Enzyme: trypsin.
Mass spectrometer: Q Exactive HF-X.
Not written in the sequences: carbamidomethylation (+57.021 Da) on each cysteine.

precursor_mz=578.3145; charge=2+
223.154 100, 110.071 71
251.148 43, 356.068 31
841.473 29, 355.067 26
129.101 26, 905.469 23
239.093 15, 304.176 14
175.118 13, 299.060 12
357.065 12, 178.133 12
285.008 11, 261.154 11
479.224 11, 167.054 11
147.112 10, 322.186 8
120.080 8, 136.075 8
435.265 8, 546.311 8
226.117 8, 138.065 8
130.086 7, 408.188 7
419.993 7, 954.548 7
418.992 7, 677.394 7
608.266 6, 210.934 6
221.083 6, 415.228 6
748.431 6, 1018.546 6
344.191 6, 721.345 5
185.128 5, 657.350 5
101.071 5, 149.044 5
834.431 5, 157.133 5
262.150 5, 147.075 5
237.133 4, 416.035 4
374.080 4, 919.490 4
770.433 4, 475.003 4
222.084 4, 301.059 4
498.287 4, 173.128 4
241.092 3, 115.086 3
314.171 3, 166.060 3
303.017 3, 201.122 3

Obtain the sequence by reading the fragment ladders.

The precursor ion at m/z 578.3145 carries charge 2+, so its neutral mass is 1154.614 Da.

Starting from water plus a proton (19.018), the y series reads from the C-terminus:
y1 147.112: +128.094 = K
y2 261.154: +114.042 = N
y3 408.188: +147.034 = M(+15.99)
y4 479.224: +71.036 = A
y5 608.266: +129.042 = E
y6 721.345: +113.079 = L/I
y7 834.431: +113.086 = L/I
y8 905.469: +71.038 = A
y9 1018.546: +113.077 = L/I
From the last y ion to the intact peptide (MH+): 137.08 = H

With a proton (1.007) as the starting point, the b ladder from the N-terminus reads:
b2 251.148: +250.141 = a gap that fits H + L/I (order open)
b3 322.186: +71.038 = A
b4 435.265: +113.079 = L/I
b6 677.394: +242.129 = a gap that fits E + L/I, or K + N (order open)
b7 748.431: +71.037 = A
Interval from the last b ion to the full peptide (MH+ less H2O): 389.18 = a stretch of undetermined residues

So the match is HIALLEAM(+15.99)NK, and its mass works out to 1154.612 Da. The steps do not tell L from I, so the letters chosen there are not shown by the ladders.

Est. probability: 99%
Ions assigned:
a2	223.15
immonium H	110.07
b2	251.15
y8-CH4SO	841.47
y1-H2O	129.10
y8	905.47
b3-H2O	304.18
y2	261.15
y4	479.22
y1	147.11
b3	322.19
b4	435.27
prec-CH4SO++	546.31
y1-NH3	130.09
y3	408.19
y9-CH4SO	954.55
b6	677.39
y5	608.27
y4-CH4SO	415.23
b7	748.43
y9	1018.55
y3-CH4SO	344.19
y6	721.35
IA internal	185.13
y6-CH4SO	657.35
y7	834.43
IA-CO internal	157.13
y7-CH4SO	770.43
LEA internal	314.17